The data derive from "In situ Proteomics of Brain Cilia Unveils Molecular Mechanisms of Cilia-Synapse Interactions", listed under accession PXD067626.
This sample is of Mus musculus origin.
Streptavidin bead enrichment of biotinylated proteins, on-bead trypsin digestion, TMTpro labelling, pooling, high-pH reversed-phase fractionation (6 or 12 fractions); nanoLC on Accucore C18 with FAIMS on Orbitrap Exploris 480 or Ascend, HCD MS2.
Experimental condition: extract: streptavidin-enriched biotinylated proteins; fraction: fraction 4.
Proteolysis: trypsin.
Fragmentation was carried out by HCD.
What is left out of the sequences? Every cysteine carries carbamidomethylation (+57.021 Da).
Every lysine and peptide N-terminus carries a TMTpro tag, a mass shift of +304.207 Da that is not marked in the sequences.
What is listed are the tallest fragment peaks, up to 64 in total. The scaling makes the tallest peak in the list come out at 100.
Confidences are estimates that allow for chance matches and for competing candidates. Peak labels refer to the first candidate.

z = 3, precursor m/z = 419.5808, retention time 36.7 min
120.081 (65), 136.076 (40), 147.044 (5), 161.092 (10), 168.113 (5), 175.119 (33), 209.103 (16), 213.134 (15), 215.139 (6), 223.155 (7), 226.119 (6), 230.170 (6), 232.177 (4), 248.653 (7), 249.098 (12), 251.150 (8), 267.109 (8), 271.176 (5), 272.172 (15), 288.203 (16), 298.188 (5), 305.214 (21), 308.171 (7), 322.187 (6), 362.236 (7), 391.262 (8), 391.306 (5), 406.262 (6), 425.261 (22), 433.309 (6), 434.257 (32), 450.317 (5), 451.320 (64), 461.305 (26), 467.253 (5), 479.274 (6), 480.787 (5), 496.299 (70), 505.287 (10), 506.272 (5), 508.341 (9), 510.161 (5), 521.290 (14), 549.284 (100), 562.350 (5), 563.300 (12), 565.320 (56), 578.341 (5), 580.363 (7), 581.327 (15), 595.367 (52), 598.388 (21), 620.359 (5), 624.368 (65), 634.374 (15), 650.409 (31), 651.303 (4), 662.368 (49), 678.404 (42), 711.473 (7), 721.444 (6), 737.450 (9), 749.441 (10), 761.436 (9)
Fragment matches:
549.284: b2
496.299: y4
595.367: y5
662.368: b3
175.119: y1
425.261: y3
305.214: intact tag
288.203: y2
634.374: a3
213.134: y3^2
521.290: a2
761.436: b4
308.171: VAH internal
248.653: y4^2
479.274: y4-NH3
322.187: AHL internal
298.188: y5^2
578.341: y5-NH3
271.176: y2-NH3
Rank 1: DEIVAHLR, probability 0.98
Precursor mass error: -0.3 ppm | Bonds covered: 6 of 7 | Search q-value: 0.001 | Protein match: Complex I intermediate-associated protein 30, mitochondrial (Ndufaf1, Q9CWX2) | Organism: Mus musculus | Observed mass: 1255.721 Da | Residues the ladder does not order: D1-E2